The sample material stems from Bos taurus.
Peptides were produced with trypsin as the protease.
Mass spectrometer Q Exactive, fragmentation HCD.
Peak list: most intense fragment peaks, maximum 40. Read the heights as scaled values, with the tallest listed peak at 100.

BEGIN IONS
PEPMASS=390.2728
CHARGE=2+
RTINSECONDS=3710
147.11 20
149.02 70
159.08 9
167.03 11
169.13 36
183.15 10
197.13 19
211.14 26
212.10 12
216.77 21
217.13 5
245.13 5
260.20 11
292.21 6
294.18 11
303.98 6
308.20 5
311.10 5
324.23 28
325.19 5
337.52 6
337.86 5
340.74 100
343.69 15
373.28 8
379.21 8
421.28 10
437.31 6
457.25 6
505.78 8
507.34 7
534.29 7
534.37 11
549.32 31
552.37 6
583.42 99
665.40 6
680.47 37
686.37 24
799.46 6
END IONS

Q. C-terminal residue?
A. The residue is lysine (K).

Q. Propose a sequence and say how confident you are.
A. VPPLILK
ID confidence: 0.99

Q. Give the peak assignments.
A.
147.11: y1
260.20: y2
373.28: y3
583.42: y5
292.21: y5++
680.47: y6
340.74: y6++
197.13: b2
294.18: b3
169.13: a2
183.15: int(PL-CO)
211.14: int(PL)
308.20: int(PPL)
324.23: int(PLI)
421.28: int(PPLI)
437.31: int(PLIL)
534.37: int(PPLIL)

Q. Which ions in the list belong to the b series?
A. b2 and b3.